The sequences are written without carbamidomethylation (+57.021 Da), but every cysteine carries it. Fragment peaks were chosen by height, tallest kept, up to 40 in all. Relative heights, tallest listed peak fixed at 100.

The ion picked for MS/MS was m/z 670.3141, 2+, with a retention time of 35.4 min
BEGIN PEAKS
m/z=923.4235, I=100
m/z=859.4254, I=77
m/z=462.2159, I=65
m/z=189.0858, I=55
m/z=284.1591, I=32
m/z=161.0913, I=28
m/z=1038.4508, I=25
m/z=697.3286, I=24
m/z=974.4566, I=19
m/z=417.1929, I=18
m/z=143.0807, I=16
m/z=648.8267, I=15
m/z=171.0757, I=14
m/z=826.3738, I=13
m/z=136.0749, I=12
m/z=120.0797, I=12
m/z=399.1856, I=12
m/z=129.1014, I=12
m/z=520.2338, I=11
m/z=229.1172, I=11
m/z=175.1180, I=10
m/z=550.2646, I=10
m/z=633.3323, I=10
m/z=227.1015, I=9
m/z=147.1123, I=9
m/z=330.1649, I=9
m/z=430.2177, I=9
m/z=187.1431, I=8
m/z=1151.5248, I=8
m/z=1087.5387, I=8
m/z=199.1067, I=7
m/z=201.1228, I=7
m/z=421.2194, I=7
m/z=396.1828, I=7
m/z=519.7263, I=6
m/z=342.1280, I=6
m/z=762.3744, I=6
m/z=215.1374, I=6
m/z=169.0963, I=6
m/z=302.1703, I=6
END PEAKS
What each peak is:
175.1180  y1
421.2194  y3
550.2646  y4
697.3286  y5
826.3738  y6
923.4235  y7
462.2159  y7(2+)
1038.4508  y8
519.7263  y8(2+)
1151.5248  y9
189.0858  b2
302.1703  b3
417.1929  b4
633.3323  y5-CH4SO
762.3744  y6-CH4SO
859.4254  y7-CH4SO
430.2177  y7-CH4SO(2+)
974.4566  y8-CH4SO
1087.5387  y9-CH4SO
171.0757  b2-H2O
284.1591  b3-H2O
399.1856  b4-H2O
161.0913  a2
187.1431  internal-TL-CO
199.1067  internal-PE-CO
201.1228  internal-LD-CO
215.1374  internal-TL
227.1015  internal-PE
229.1172  internal-LD
330.1649  internal-TLD
342.1280  internal-DPE
120.0797  F immonium
Rank 1: STLDPEFEVM(ox)R
Confidence: 0.99
Elemental formula: C57H90N14O21S; Theoretical neutral mass: 1338.6126 Da; Precursor mass error: +0.8 ppm; Share of listed intensity explained: 88%; From protein: Nuclear pore complex protein Nup85 (npp-2, Q22078); Position in protein: 339-349

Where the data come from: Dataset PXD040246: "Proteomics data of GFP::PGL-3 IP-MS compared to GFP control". organism=Caenorhabditis elegans. Peptides were generated by digestion with trypsin. Fragmentation was carried out by HCD, with Orbitrap Exploris 480 as the instrument.